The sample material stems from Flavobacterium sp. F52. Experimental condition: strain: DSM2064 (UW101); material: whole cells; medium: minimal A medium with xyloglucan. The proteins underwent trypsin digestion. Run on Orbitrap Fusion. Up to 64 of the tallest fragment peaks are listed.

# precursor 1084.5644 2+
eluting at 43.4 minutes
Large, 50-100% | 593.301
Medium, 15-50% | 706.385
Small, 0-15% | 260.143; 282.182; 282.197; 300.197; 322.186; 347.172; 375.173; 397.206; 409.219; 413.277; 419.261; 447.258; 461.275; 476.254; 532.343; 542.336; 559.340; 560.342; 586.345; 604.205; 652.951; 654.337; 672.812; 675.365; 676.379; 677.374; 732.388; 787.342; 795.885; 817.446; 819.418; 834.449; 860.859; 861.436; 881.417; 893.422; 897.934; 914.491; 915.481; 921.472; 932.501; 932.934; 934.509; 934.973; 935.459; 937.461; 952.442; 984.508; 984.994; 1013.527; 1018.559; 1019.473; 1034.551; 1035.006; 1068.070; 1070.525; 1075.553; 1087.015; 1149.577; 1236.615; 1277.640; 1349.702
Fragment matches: 322.186 [y(2)+ +FR]; 409.219 [y(3)+ +S]; 593.301 [y(5)+ +PS]; 706.385 [y(6)+ +L]; 834.449 [y(7)+ +Q]; 921.472 [y(8)+ +S]; 1034.551 [y(9)+ +L]; 1149.577 [y(10)+ +D]; 1236.615 [y(11)+ +S]; 1349.702 [y(12)+ +L]; 861.436 [y(16)++]; 934.973 [y(17)++ +F]; 984.508 [y(18)++ +V]; 447.258 [b(4)+]; 560.342 [b(5)+ +I]; 675.365 [b(6)+ +D]; 732.388 [b(7)+ +G]; 819.418 [b(8)+ +S]; 932.501 [b(9)+ +L]; 795.885 [y(15)-H2O++]; 282.182 [b(3)-H2O+]; 542.336 [b(5)-H2O+]; 914.491 [b(9)-H2O+]; 419.261 [a(4)+]; 532.343 [a(5)+]; 1075.553 [precursor-H2O++]; 461.275 [internal TVFI]
Hits:
1) VTVFIDGSLSDLSQLPSSFR (confidence 0.99)
Mods: none
Chemical formula: C97H154N24O32
Precursor error: -0.9 ppm
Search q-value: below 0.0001
Measured neutral mass: 2167.114 Da